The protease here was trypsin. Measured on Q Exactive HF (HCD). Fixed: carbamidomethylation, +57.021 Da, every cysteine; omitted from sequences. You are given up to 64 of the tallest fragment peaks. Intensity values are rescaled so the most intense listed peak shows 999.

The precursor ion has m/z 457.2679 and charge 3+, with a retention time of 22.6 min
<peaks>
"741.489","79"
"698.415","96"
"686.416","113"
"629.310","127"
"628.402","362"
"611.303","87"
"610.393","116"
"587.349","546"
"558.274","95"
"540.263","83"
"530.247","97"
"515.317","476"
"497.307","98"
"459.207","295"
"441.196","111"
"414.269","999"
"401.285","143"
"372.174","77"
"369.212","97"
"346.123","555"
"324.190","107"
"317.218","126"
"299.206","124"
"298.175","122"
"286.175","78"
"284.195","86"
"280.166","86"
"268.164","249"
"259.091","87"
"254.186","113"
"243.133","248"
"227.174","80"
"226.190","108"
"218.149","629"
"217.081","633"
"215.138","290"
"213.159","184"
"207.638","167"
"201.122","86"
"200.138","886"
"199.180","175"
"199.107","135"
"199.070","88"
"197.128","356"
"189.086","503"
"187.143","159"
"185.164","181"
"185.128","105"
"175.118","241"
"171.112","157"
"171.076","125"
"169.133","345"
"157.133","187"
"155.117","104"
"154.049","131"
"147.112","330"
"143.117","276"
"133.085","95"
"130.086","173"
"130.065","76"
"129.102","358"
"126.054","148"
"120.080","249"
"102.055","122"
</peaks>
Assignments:
ion	m/z
y4	414.269
y2-H2O	200.138
b2	217.081
y2	218.149
b3	346.123
a2	189.086
y5	515.317
y6	628.402
y1-H2O	129.102
int(PV)	197.128
int(PV-CO)	169.133
y1	147.112
b4	459.207
int(LT)	215.138
int(VA-CO)	143.117
int(PVA)	268.164
int(EL)	243.133
int(AL-CO)	157.133
int(LV)	213.159
int(LV-CO)	185.164
int(LL-CO)	199.180
y1-NH3	130.086
y4(2+)	207.638
int(LT-CO)	187.143
int(VA)	171.112
int(TP)	199.107
b6	629.310
y3	317.218
y3-H2O	299.206
immonium E	102.055
int(TPV)	298.175
y6-H2O	610.393
b4-H2O	441.196
int(AL)	185.128
y5-H2O	497.307
int(TPVA)	369.212
b5	558.274
b2-H2O	199.070
b6-H2O	611.303
int(EE)	259.091
y2-NH3	201.122
int(LVA)	284.195
int(TPV-H2O)	280.166
b5-H2O	540.263
int(LL)	227.174
y7	741.489
int(EEL)	372.174
Potential peptides:
* SEELVALLTPVAK (99%)
Calculated monoisotopic mass: 1368.7864 Da; Error: -3.3 ppm; Cleavages seen: 11 of 12; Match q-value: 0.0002; Observed mass: 1368.782 Da